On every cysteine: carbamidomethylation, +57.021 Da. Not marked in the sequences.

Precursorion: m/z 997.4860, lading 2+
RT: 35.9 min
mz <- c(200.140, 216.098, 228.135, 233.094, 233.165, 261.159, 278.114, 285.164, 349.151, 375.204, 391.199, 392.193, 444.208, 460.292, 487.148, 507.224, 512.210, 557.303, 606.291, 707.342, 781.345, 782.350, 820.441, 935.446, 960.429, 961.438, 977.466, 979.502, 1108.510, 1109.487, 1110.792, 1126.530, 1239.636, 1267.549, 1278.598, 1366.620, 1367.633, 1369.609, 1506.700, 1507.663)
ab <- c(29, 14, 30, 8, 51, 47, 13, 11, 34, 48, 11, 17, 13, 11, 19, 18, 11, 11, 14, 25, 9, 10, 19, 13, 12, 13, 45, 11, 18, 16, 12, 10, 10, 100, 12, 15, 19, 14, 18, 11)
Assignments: y3 +NMK = 392.193, y4 +D = 507.224, y5 +V = 606.291, y6 +T = 707.342, y8 +DI = 935.446, y11 +DDI = 1278.598, y13 +NN = 1506.700, b2 +FL = 261.159, b3 +N = 375.204, a2 = 233.165
First choice: FLNINNDDIDITVDNMK
Reliability: near certain
Mods: none; Molecular formula: C85H136N22O31S; Calculated monoisotopic mass: 1992.9463 Da; Mass error: +5.6 ppm; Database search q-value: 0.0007; Order not fixed by the main ion series: F1-L2, D7-I9, D10-I11, N15-K17

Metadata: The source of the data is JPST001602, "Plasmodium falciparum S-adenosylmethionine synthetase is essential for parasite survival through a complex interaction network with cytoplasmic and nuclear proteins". Sample conditions: organism: Plasmodium falciparum; strain: NF54; extract: streptavidin pull-down of biotinylated proteins; method: nanoLC-MS/MS Orbitrap Exploris 480 DDA positive mode. For digestion, trypsin was used. For these spectra the fragmentation method was HCD.